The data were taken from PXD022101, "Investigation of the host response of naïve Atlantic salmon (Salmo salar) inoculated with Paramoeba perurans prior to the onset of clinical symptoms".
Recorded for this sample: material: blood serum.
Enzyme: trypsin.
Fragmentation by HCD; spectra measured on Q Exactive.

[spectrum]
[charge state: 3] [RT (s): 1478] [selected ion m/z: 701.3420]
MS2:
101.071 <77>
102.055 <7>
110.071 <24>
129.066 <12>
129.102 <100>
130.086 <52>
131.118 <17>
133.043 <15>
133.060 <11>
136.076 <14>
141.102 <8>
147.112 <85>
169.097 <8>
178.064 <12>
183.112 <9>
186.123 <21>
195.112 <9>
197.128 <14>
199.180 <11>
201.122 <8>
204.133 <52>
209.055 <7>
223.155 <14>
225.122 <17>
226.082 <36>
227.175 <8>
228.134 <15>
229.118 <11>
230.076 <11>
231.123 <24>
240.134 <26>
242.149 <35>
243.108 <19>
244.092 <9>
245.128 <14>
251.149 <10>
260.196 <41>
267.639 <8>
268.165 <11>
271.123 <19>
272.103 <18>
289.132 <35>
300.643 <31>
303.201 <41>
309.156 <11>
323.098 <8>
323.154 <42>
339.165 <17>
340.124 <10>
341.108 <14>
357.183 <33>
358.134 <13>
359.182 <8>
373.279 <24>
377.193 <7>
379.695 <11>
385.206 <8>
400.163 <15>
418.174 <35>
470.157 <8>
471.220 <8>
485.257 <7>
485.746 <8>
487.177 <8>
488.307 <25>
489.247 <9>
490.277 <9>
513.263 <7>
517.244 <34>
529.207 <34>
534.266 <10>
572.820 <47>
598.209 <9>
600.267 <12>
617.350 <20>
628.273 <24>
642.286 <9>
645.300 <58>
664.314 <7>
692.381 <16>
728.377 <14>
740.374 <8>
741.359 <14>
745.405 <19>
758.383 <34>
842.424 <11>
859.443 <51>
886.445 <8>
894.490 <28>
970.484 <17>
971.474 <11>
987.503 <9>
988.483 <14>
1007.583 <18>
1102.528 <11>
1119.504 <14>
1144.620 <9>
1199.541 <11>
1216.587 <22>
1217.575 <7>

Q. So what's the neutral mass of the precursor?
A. 2101.004 Da. Working: subtract the proton mass 1.00728 from the m/z, then multiply by 3.

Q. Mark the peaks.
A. {"y1": 147.11, "y2": 260.20, "y3": 373.28, "y4": 488.31, "y5": 617.35, "y6": 745.41, "y7": 859.44, "y8": 987.50, "y9": 1102.53, "y10": 1216.59, "b2": 289.13, "b3": 418.17, "b4": 517.24, "b5": 645.30, "b5++": 323.15, "b6": 758.38, "b6++": 379.70, "b7": 886.45, "y1-H2O": 129.10, "y1-NH3": 130.09, "y6-NH3": 728.38, "y7-NH3": 842.42, "y8-NH3": 970.48, "y8-H2O++": 485.26, "y8-NH3++": 485.75, "y10-NH3": 1199.54, "y11-NH3++": 664.31, "b2-H2O": 271.12, "b2-NH3": 272.10, "b3-H2O": 400.16, "b5-NH3": 628.27, "b6-H2O": 740.37, "b6-NH3": 741.36, "a1": 133.04, "a4": 489.25, "internal LL-CO": 199.18, "internal EV-CO": 201.12, "internal LL": 227.18, "internal VQ": 228.13, "internal EV": 229.12, "internal ND": 230.08, "internal QL": 242.15, "internal QN": 243.11, "internal DQ": 244.09, "internal QND": 358.13, "internal LQND": 471.22, "internal NQED": 487.18, "imm Q": 101.07, "imm E": 102.06}

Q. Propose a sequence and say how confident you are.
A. C[+57.0215]KEVQLQNDQNQEDLLK (prob. 0.99)

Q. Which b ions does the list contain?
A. b2, b3, b4, b5, b6 and b7.